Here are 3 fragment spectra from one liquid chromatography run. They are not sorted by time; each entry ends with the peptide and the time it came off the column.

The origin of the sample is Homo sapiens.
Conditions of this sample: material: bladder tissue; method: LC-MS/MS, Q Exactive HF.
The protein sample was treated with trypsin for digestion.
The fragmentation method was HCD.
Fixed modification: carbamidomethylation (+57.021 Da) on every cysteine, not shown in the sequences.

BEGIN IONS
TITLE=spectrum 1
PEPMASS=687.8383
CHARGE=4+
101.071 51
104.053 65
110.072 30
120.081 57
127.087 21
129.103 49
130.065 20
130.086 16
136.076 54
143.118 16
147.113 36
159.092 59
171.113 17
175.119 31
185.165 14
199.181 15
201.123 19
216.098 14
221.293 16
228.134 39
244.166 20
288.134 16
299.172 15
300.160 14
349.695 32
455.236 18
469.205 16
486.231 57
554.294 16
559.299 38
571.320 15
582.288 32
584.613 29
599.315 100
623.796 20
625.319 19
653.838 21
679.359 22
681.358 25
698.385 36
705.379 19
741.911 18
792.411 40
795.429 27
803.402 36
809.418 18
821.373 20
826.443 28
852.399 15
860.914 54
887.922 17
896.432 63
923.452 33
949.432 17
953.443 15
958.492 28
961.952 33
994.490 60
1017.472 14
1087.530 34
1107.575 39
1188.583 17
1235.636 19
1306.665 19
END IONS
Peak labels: y1 +K (147.113), y4 +NGH (455.236), y6 +HL (705.379), y7 +S (792.411), y8 +M (923.452), y9 +A (994.490), y10 +L (1107.575), y10++ (554.294), y11 +Q (1235.636), y12 +A (1306.665), y12++ (653.838), y15++ +GNQ (803.402), y16++ +D (860.914), y17++ +A (896.432), y18++ +M (961.952), b4 (486.231), b5 +L (599.315), b5++ (300.160), b6 +V (698.385), b6++ (349.695), b7 +Q (826.443), y1-H2O (129.103), y1-NH3 (130.086), y16-NH3++ (852.399), y17-NH3++ (887.922), y18-NH3++ (953.443), y19-NH3++ (1017.472), b4-NH3 (469.205), b5-NH3 (582.288), b6-NH3 (681.358), b7-NH3 (809.418), a5 (571.320), int. VQ (228.134), int. NAL (299.172), imm Q (101.071), imm M (104.053), imm H (110.072)
Candidates:
1. (carb)-KENALVQMADGNQAQLAMSHLNGHK, 0.99
Eluted at 68.9 min

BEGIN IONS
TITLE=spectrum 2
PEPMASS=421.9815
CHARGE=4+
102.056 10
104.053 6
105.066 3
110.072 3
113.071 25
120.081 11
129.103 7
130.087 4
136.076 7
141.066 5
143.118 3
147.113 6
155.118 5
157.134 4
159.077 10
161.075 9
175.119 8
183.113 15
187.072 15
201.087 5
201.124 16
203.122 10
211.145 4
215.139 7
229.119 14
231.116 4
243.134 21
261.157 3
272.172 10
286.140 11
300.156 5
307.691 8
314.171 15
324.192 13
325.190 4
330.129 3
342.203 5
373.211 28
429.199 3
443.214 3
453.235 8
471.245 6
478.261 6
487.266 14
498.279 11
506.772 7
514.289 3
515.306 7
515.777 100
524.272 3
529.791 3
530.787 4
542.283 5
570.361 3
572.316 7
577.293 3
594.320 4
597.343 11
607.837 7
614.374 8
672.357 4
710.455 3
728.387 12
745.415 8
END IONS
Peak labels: y1 +R (175.119), y2 +P (272.172), y4 +SR (515.306), y5 +V (614.374), y5++ (307.691), y6 +M (745.415), y6++ (373.211), y8++ +EV (487.266), y9++ +G (515.777), y10++ +L (572.316), y11++ +A (607.837), y12++ +E (672.357), b2 +EV (229.119), b3 +L (342.203), b4 +E (471.245), b5 +A (542.283), y4-NH3 (498.279), y5-NH3 (597.343), y6-NH3 (728.387), y8-H2O++ (478.261), y9-H2O++ (506.772), b3-H2O (324.192), b4-H2O (453.235), b5-H2O (524.272), a1 (102.056), a2 (201.124), a5 (514.289), int. GE-CO (159.077), int. GE (187.072), int. EA (201.087), int. VM-CO (203.122), int. LE-CO (215.139), int. VM (231.116), int. LE (243.134), int. GEV (286.140), int. LGE (300.156), int. LEA (314.171), imm M (104.053)
Candidates:
1. EVLEALGEVMVSRPR, 0.99
Eluted at 75.1 min

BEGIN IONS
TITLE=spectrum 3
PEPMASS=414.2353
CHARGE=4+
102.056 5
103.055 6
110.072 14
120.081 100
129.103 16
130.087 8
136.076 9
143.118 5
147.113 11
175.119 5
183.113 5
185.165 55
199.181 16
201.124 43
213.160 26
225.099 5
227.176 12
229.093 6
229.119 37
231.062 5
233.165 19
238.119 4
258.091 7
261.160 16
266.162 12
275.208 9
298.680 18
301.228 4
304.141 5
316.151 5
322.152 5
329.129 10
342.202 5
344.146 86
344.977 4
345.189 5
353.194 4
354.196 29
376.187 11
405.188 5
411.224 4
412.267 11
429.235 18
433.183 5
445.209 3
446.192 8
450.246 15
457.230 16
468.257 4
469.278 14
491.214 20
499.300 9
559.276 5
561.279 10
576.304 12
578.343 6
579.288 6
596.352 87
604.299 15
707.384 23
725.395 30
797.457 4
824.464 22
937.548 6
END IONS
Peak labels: y1 +K (147.113), y2 +K (275.208), y3 +H (412.267), y4 +S (499.300), y5 +P (596.352), y5++ (298.680), y6 +E (725.395), y7 +V (824.464), y8 +L (937.548), y8++ (469.278), b2 +LD (229.119), b3 +D (344.146), b4 +L (457.230), b5 +F (604.299), y1-H2O (129.103), y1-NH3 (130.087), y5-H2O (578.343), y6-H2O (707.384), y6-H2O++ (354.196), a2 (201.124), a3 (316.151), a4 (429.235), a5 (576.304), int. LV-CO (185.165), int. IL-CO (199.181), int. LV (213.160), int. SH (225.099), int. IL (227.176), int. DD (231.062), int. LF-CO (233.165), int. LF (261.160), int. HK (266.162), int. PSH-H2O (304.141), int. PSH (322.152), int. LVE (342.202), int. SHK (353.194), int. DLF (376.187), int. PSHK (450.246), int. DDLF (491.214), imm E (102.056), imm H (110.072), imm F (120.081)
Candidates:
1. LDDLFILVEPSHKK, 0.99
Eluted at 74.5 min